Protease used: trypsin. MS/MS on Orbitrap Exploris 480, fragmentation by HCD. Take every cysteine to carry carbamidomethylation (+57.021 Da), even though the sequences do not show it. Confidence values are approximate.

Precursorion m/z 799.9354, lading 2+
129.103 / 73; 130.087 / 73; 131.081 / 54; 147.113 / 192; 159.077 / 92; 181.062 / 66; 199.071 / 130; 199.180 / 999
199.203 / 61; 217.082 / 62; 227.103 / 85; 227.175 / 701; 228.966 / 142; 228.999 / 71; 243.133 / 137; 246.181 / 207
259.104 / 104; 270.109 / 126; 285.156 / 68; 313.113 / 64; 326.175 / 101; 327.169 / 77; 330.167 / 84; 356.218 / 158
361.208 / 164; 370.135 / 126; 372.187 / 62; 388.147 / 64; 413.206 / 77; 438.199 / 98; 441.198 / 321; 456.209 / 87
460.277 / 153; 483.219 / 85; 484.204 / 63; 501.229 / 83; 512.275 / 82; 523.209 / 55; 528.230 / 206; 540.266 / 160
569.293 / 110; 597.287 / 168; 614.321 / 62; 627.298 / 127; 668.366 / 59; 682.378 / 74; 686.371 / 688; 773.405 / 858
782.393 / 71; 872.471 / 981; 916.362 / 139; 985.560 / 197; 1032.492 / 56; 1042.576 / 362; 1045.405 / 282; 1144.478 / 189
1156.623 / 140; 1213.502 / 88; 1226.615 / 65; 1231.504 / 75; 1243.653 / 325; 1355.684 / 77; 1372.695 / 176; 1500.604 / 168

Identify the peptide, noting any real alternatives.
LLESNGIVSPEVDVK, 0.99

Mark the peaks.
147.113 → y1
246.181 → y2
361.208 → y3
460.277 → y4
686.371 → y6
773.405 → y7
872.471 → y8
985.560 → y9
1042.576 → y10
1156.623 → y11
1243.653 → y12
1372.695 → y13
227.175 → b2
356.218 → b3
129.103 → y1-H2O
130.087 → y1-NH3
668.366 → y6-H2O
540.266 → b5-NH3
597.287 → b6-NH3
199.180 → a2
199.071 → int. ES-H2O
217.082 → int. ES
227.103 → int. PE
243.133 → int. LE
259.104 → int. SNG
285.156 → int. NGI
330.167 → int. LES
372.187 → int. SNGI
388.147 → int. ESNG
413.206 → int. VSPE
441.198 → int. PEVD

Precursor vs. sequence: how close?
0.0 ppm, based on a calculated m/z of 799.9354.